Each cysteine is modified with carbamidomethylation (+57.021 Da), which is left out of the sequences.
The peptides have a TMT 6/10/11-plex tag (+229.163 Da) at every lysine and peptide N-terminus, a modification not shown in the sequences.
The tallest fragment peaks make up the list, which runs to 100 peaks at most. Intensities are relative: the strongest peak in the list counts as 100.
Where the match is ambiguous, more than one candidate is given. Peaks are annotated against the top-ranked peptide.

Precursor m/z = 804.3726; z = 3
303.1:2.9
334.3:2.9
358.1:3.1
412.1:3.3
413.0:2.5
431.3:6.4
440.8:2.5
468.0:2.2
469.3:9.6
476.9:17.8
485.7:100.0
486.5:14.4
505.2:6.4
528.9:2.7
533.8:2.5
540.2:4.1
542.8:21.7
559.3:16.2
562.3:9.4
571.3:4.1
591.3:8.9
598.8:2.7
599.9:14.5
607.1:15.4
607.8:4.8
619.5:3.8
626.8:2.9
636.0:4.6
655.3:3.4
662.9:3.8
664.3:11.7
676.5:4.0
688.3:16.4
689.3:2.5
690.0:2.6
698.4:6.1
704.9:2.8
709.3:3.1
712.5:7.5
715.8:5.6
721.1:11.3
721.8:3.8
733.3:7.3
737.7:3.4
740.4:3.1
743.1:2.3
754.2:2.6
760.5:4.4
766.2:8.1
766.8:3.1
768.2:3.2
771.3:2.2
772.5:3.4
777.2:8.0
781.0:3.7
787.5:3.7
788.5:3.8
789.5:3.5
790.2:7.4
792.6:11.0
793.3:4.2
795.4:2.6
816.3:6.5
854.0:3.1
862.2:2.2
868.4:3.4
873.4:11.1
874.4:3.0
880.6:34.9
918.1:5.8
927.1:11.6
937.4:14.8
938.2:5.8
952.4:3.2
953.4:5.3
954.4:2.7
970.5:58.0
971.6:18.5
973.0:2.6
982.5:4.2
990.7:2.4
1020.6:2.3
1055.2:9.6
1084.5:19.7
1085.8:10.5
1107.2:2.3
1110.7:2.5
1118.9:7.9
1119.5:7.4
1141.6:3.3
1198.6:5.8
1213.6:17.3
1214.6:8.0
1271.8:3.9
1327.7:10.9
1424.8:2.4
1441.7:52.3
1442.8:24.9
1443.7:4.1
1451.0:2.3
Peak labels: y3 +QQR at 431.3 | y4 +Q at 559.3 | y5 +E at 688.3 | y7 +GQ at 873.4 | y8 +P at 970.5 | y8^2+ at 485.7 | y10 +GN at 1141.6 | y10^2+ at 571.3 | y11 +G at 1198.6 | y11^2+ at 599.9 | y14^2+ +GFE at 766.2 | y16^2+ +GF at 868.4 | b2 +M[Oxidation]Q at 505.2 | b3 +G at 562.3 | b4 +G at 619.5 | b7 +GGF at 880.6 | b8 +G at 937.4 | b8^2+ at 469.3 | b10 +FE at 1213.6 | b13 +GGN at 1441.7 | b17^2+ at 927.1 | b19^2+ +QQ at 1055.2 | y9^2+ or b9^2+ at 542.8 | y12^2+ or b12^2+ at 664.3 | y9 or b9 at 1084.5 | y12 or b12 at 1327.7 | y5 isotope at 689.3 | y7 isotope at 874.4 | b8 isotope at 938.2 | y8 isotope at 971.6 | b10 isotope at 1214.6 | b13 isotope at 1442.8
Plausible peptides:
1) M[Oxidation]QGGGGFGFEGGNPGQEQQQR (0.99)
Mods: oxidation on M1
Formula: C97[13C]4H152N31[15N]O35S
Bond coverage: 14 of 20
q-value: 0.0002
Protein match: DnaJ shv (PAPYR_5254, A0ABQ8UJH6)
Protein's organism: Paratrimastix pyriformis
Neutral mass: 2410.096 Da

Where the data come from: Organism of origin: Paratrimastix pyriformis. Enzyme: trypsin. Acquisition: CID on Orbitrap Fusion. Fragment masses are of low resolution, good to about 0.5 m/z.